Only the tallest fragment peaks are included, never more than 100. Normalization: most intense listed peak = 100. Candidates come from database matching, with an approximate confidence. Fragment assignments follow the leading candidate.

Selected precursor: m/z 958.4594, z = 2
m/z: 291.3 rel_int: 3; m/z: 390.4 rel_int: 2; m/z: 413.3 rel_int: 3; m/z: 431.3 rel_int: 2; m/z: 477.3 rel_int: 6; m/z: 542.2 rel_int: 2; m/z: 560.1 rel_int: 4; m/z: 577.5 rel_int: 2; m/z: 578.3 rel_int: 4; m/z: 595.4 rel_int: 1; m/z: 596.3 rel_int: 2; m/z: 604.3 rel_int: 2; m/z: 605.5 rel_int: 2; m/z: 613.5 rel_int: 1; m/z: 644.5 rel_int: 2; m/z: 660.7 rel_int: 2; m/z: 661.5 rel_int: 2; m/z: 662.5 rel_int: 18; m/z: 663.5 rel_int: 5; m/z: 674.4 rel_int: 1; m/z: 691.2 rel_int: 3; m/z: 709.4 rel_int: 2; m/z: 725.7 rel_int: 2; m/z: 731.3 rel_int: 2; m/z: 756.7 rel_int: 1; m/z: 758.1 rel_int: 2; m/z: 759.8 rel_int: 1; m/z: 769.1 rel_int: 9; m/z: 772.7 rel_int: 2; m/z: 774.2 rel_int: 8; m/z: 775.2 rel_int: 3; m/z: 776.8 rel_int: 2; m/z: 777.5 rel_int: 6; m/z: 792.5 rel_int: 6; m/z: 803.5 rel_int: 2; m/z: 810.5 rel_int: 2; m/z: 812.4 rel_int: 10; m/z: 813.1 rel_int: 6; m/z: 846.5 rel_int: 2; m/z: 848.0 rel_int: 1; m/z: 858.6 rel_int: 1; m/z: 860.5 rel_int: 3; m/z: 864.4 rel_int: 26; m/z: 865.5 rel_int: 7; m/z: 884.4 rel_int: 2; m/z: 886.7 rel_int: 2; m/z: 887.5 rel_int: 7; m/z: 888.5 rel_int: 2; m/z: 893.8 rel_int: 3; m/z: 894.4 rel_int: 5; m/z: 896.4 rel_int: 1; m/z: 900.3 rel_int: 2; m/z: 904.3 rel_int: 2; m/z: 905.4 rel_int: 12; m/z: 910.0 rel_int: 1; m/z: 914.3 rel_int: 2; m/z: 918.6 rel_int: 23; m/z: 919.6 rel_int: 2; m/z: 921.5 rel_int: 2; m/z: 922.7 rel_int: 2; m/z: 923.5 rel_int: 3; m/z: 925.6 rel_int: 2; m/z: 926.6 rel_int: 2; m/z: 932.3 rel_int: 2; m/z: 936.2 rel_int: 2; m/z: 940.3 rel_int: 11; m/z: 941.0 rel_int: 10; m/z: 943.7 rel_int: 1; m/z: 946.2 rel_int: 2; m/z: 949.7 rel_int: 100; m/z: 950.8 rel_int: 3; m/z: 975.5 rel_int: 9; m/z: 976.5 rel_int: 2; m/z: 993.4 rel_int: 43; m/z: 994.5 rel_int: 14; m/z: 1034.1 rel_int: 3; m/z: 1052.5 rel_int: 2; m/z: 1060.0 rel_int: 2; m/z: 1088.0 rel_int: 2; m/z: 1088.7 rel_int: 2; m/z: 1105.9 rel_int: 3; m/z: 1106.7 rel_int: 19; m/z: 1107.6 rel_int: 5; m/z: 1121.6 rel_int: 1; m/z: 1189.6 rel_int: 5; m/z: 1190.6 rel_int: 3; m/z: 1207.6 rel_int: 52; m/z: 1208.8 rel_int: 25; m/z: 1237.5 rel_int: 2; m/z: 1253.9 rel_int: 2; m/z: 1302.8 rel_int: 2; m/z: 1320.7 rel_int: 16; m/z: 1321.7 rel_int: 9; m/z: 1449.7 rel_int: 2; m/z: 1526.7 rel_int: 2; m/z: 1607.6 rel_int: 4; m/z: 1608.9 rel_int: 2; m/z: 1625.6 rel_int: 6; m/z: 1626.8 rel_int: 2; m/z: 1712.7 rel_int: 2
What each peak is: y3 291.3; y4 390.4; y5 477.3; y7 662.5; y8 777.5; y9 864.4; y10 993.4; y11 1106.7; y12 1207.6; y13 1320.7; y14 1449.7; y15^2 769.1; y16^2 812.4; b5 596.3; b6 709.4; b7 810.5; b8 923.5; b15 1625.6; b16 1712.7; y10-H2O 975.5; y12-H2O 1189.6; b5-H2O 578.3; b6-H2O 691.2; b7-H2O 792.5; b8-H2O 905.4; precursor-H2O^2 949.7; y7+i 663.5; y9+i 865.5; y10+i 994.5; y11+i 1107.6; y12+i 1208.8; y13+i 1321.7; b15+i 1626.8
Possible identities:
- EYSSEITIESDGKSVSGK	0.99
Molecular formula: C80H130N20O34
Monoisotopic mass: 1914.9058 Da
Explained intensity: 70%
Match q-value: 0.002
Taxon: Borreliella burgdorferi
Neutral mass: 1914.904 Da
Order not shown by the fragments: E1-Y2, G12-K13, G17-K18

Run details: In terms of species, the sample is from Borreliella burgdorferi. Digestion: trypsin. These are CID spectra acquired on LTQ Orbitrap Velos. Low-resolution MS/MS; allow 0.5 m/z on fragment masses.